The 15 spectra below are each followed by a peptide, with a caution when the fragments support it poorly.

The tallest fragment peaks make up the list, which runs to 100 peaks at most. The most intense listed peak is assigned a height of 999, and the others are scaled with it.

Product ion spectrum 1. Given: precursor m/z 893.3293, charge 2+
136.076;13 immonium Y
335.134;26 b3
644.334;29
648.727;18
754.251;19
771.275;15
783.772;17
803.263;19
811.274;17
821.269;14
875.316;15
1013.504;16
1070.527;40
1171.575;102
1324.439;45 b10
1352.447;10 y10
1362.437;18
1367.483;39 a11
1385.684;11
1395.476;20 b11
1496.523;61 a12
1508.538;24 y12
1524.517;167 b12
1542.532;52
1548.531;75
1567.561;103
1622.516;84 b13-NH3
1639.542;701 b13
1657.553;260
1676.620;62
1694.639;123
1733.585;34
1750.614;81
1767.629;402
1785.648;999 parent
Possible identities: {"YNGVFQEC[Carbamidomethyl]C[Carbamidomethyl]QAEDK with a calcium ion in place of two protons (+37.947 Da); the site is not settled": "90%"}
From protein: Albumin (ALB, P02769); Organism: Bos taurus

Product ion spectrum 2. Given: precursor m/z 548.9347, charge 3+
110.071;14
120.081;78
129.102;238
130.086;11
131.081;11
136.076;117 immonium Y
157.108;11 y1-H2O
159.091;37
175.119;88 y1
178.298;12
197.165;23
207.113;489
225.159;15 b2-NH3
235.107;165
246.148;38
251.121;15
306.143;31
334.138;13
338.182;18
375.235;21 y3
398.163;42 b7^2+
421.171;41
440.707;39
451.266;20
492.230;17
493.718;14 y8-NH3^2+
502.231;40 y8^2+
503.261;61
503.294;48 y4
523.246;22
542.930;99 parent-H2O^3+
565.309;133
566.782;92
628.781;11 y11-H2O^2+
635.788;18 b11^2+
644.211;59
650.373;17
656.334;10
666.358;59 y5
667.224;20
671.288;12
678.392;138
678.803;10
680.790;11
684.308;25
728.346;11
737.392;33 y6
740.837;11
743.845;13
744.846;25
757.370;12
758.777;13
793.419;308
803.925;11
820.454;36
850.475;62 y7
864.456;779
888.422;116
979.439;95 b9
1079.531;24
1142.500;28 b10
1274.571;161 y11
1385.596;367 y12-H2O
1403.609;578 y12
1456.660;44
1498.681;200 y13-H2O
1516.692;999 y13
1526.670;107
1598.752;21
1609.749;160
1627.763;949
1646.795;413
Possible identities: {"KLEAAEDIAYQLSR + a calcium ion in place of two protons (+37.947 Da) (site open)": "90%"}
From protein: Prohibitin 1 (PHB1, P35232); Organism: Homo sapiens

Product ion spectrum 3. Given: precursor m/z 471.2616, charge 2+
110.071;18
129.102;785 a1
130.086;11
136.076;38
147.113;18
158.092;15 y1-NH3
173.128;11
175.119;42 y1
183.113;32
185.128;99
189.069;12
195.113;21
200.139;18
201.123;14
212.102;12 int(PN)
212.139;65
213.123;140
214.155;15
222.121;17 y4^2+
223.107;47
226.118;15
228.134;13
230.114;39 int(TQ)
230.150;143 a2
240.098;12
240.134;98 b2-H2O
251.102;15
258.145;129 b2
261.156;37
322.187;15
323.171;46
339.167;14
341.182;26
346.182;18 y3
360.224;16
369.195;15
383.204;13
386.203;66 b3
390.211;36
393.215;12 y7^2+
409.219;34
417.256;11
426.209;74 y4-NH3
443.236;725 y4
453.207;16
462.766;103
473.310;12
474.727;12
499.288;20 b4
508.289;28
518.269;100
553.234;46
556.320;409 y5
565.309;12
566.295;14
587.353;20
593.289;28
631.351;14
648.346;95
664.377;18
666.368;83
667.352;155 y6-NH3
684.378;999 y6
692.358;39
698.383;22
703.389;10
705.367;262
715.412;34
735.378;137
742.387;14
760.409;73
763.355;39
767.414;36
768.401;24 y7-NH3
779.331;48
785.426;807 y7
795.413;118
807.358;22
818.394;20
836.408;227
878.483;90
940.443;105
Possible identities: {"[Carbamidomethyl]-VTQLPNGR": "85%"}
Modified residues: carbamidomethylation on the N-terminus; Chemical formula: C39H68N14O13; From protein: Programmed cell death protein 1 (PDCD1, Q15116); Organism: Homo sapiens; Order not fixed by the main ion series: N6-G7

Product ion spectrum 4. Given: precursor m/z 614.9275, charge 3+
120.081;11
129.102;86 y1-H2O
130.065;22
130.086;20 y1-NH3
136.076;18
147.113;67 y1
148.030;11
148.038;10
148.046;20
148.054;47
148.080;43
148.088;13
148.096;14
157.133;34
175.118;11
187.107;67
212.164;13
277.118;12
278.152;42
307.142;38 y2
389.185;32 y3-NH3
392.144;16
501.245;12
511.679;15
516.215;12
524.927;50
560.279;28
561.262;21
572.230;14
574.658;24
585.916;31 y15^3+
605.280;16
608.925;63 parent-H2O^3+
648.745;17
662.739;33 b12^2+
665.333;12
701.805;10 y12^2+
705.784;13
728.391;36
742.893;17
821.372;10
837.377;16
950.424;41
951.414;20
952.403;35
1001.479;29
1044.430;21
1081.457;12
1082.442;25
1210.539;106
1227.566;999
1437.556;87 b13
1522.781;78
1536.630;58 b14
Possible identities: {"SSEHINEGETAMLVC[Carbamidomethyl]K and a calcium ion in place of two protons (+37.947 Da), position not fixed by the fragments": "40%"}

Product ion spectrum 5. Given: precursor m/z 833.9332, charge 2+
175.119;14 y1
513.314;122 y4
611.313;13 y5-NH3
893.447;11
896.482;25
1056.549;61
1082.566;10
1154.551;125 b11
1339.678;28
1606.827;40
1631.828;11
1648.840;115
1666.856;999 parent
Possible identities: {"VVEIAPAAHLDPQLR with a calcium ion in place of two protons (+37.947 Da); the site is not settled": "40%"}

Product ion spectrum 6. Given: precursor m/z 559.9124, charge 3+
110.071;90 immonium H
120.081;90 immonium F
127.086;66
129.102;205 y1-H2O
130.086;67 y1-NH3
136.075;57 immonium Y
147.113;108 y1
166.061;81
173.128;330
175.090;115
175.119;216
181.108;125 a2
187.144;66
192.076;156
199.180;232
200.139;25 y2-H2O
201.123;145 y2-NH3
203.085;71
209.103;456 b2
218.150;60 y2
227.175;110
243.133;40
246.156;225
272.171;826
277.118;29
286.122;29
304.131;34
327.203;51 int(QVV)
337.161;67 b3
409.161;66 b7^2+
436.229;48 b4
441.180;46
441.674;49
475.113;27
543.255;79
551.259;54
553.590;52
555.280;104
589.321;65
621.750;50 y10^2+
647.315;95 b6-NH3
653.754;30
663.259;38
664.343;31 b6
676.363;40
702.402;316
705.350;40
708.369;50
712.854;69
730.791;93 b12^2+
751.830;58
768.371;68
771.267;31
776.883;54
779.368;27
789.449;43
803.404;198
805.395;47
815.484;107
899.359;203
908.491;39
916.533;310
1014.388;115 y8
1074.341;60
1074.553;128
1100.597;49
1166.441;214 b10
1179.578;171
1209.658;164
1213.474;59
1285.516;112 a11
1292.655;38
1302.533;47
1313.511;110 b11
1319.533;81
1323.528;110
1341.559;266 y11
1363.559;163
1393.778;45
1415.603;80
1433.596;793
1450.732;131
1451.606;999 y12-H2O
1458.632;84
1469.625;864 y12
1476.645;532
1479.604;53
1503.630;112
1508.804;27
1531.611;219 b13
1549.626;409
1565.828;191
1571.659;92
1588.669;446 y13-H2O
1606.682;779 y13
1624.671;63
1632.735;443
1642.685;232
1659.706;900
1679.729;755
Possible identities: {"AHQVVEDGYEFFAK with a calcium ion in place of two protons (+37.947 Da); the site is not settled": "90%"}

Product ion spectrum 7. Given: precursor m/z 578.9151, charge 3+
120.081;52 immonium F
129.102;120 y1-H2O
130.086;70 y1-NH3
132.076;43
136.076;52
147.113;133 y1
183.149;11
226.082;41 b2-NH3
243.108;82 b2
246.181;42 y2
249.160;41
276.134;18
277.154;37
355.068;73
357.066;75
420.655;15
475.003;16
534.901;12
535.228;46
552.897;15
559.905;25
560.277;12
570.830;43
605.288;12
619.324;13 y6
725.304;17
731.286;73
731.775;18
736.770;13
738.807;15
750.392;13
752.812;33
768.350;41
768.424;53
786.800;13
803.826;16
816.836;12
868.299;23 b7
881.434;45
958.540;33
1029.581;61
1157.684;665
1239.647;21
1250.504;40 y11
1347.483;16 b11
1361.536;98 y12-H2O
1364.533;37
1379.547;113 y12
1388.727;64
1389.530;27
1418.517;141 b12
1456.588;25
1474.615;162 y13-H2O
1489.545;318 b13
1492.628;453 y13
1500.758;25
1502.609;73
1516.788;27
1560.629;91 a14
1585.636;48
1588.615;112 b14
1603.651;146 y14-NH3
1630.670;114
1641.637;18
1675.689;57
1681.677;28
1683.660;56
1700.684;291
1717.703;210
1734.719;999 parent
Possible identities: {"NQLEESEFTC[Carbamidomethyl]AAAVK with a calcium ion in place of two protons (+37.947 Da); the site is not settled": "90%"}
From protein: Unconventional myosin-XVIIIa (MYO18A, Q92614); Organism: Homo sapiens

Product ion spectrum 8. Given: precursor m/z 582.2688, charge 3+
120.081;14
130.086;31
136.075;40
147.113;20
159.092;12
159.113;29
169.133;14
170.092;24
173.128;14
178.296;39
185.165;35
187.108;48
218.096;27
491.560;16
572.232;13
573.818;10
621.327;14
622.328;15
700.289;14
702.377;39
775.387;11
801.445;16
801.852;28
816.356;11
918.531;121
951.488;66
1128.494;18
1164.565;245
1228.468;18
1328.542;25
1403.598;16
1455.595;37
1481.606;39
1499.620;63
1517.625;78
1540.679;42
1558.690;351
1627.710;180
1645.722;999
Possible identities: not identified

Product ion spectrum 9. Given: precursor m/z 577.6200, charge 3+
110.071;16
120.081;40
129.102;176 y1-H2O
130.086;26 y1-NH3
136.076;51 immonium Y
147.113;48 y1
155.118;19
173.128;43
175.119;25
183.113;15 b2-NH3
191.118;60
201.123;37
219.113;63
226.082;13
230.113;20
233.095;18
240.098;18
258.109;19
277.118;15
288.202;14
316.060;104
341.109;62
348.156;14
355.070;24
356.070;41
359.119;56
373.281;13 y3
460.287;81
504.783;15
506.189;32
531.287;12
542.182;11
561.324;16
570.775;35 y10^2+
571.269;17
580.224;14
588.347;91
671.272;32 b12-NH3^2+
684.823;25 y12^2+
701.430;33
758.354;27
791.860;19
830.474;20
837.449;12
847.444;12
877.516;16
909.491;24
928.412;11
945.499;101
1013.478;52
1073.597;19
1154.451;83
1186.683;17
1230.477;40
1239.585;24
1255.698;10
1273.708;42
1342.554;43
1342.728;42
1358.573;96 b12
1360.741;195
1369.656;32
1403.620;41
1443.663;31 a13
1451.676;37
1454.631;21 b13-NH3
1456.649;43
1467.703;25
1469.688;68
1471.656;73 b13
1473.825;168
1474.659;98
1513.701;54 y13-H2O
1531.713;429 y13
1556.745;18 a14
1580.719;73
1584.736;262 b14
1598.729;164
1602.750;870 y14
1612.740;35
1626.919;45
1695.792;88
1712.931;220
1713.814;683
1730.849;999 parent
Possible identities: {"KAYVEANQMLGDLIK, carrying a calcium ion in place of two protons (+37.947 Da) at an undetermined site": "85%"}
From protein: Pyruvate carboxylase, mitochondrial (PC, P11498); Organism: Homo sapiens

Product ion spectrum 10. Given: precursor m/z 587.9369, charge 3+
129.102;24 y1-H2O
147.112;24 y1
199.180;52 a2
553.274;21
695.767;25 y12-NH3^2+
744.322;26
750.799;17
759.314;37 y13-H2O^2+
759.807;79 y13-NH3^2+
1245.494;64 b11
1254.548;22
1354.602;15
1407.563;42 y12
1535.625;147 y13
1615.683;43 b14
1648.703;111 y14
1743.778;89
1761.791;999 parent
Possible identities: {"LIQSHPESAEDLQEK plus a calcium ion in place of two protons (+37.947 Da), site not determined": "40%"}

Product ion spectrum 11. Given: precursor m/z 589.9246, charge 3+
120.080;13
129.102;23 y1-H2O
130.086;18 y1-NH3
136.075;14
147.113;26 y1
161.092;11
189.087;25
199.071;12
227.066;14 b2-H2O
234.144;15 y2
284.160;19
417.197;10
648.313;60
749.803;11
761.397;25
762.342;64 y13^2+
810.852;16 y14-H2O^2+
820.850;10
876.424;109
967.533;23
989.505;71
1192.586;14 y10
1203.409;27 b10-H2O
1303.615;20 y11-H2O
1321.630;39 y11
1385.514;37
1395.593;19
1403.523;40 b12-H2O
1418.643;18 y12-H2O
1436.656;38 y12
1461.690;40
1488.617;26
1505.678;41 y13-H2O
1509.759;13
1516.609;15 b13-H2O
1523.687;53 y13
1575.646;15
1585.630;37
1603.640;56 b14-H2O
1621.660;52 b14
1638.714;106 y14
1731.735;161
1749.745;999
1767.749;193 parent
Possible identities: {"EDSDEVHLEELSLSK with a calcium ion in place of two protons (+37.947 Da) (unlocalised)": "90%"}
From protein: Lymphocyte-specific protein 1 (LSP1, P33241); Organism: Homo sapiens

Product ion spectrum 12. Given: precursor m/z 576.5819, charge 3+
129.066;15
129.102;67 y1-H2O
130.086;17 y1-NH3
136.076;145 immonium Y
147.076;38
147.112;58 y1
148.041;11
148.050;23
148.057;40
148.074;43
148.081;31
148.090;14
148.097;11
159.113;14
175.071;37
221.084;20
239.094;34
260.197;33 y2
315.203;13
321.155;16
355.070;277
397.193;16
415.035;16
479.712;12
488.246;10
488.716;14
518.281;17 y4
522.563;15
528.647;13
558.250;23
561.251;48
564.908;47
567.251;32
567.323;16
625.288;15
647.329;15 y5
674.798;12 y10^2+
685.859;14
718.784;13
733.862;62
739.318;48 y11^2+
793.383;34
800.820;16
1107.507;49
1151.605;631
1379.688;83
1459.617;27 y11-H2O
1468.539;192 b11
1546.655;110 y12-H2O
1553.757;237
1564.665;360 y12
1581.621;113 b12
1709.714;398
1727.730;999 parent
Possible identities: {"YSEKEDKYEEEIK with a calcium ion in place of two protons (+37.947 Da) (unlocalised)": "90%"}
From protein: Tropomyosin alpha-4 chain (TPM4, P67936); Organism: Homo sapiens

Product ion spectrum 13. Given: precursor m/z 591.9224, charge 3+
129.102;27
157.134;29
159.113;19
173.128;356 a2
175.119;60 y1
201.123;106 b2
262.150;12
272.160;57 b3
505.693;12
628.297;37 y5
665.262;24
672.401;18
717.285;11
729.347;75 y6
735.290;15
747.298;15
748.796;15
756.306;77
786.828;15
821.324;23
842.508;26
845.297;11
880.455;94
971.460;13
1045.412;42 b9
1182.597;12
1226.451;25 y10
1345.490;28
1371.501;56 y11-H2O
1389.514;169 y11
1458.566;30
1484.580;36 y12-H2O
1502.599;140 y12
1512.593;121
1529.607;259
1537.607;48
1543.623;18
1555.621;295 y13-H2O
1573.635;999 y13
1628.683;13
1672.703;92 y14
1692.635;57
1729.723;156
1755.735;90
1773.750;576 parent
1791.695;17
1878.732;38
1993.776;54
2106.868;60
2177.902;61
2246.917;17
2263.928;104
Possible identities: {"TVAIYSEQDTGQMHR and a calcium ion in place of two protons (+37.947 Da), position not fixed by the fragments": "90%"}
From protein: Pyruvate carboxylase, mitochondrial (PC, P11498); Organism: Homo sapiens

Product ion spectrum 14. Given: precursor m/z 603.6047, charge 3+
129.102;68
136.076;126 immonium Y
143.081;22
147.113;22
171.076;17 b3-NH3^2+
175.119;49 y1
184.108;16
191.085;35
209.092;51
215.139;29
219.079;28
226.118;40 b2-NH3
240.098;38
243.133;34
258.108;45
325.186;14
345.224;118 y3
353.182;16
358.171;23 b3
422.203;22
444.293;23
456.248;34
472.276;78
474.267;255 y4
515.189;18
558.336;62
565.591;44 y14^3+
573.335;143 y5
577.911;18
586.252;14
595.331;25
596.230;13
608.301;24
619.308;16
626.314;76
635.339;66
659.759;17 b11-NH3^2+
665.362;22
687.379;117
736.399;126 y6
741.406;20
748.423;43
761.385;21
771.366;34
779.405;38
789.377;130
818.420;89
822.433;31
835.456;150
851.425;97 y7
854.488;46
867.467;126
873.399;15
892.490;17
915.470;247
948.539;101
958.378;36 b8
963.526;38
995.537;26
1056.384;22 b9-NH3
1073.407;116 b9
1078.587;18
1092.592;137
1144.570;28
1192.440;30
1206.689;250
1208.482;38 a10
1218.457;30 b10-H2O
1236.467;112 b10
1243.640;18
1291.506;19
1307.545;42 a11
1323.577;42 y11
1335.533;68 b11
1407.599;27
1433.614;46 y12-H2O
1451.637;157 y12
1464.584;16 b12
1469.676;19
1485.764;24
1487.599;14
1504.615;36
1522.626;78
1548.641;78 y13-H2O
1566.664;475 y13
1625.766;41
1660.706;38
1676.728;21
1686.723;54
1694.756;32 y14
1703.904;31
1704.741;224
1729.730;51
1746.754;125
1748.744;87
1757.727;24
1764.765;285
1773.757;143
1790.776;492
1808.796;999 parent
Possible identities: {"NKDQGTYEDYVEGLR, carrying a sodium ion in place of a proton (+21.982 Da) at an undetermined site": "90%"}
From protein: Myosin light polypeptide 6 (MYL6, P60660); Organism: Homo sapiens

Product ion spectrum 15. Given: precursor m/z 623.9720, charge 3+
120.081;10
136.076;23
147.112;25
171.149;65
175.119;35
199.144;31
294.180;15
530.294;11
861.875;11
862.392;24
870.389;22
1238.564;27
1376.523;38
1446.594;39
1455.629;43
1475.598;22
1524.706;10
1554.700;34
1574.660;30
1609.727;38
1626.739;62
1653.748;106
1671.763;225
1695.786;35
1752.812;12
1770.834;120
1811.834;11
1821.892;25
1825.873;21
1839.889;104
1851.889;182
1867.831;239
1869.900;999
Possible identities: unidentified

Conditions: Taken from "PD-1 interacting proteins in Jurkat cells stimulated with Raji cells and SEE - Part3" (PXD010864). Sample: Homo sapiens. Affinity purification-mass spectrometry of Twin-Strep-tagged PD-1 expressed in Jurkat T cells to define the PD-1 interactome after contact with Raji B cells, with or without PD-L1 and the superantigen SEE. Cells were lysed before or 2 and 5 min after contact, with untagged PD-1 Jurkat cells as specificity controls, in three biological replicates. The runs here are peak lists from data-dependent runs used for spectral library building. The peptides come from proteins digested with trypsin. Which instrument? Orbitrap Fusion Lumos. These are deconvoluted peaks, so an ion of higher charge, the precursor included, can appear at its 1+ m/z.